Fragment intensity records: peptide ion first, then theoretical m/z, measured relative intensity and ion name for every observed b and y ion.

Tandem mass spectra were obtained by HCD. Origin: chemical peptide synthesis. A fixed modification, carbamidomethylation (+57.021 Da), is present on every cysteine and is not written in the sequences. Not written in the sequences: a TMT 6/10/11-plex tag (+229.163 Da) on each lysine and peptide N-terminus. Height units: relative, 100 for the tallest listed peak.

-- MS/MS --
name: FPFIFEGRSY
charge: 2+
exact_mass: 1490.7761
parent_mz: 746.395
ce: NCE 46
M/Z rel_int annotation
182.0812 20 y1
269.1132 24 y2
377.2386 100 b1
425.2143 5 y3
474.2914 17 b2
482.2358 49 y4
611.2784 8 y5
621.3598 77 b3
734.4438 27 b4
758.3468 13 y6
871.4308 9 y7
881.5123 4 b5
1010.5549 3 b6
1018.4993 8 y8
1067.5763 2 b7
1115.5520 17 y9

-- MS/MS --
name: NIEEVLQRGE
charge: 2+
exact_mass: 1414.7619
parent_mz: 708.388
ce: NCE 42
M/Z rel_int annotation
148.0604 4 y1
205.0819 13 y2
344.2131 72 b1
361.1830 13 y3
457.2972 32 b2
489.2416 7 y4
586.3398 43 b3
602.3256 11 y5
606.3509 4 b8++
701.3940 26 y6
715.3824 100 b4
814.4508 51 b5
830.4366 21 y7
927.5349 17 b6
959.4792 12 y8
1055.5934 8 b7
1072.5634 11 y9

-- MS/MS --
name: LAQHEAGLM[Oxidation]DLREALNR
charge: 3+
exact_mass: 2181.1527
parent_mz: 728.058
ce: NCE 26
M/Z rel_int annotation
175.1190 20 y1
289.1619 2 y2
340.2081 12 b4++
343.2543 14 b1
379.7170 2 y6++
402.2459 2 y3
404.7294 21 b5++
414.2914 12 b2
436.2591 100 y7++
440.2479 11 b6++
468.7587 18 b7++
473.2831 8 y4
493.7725 4 y8++
525.3007 4 b8++
542.3500 27 b3
602.3256 8 y5
679.4089 8 b4
687.8616 6 y12++
752.3828 2 y13++
808.4515 13 b5
820.9123 3 y14++
871.5108 7 y7
879.4886 4 b6
920.4601 5 y16++
936.5101 5 b7
947.5063 2 b15++
1004.5278 6 b16++
1049.5941 3 b8
1311.6565 5 b10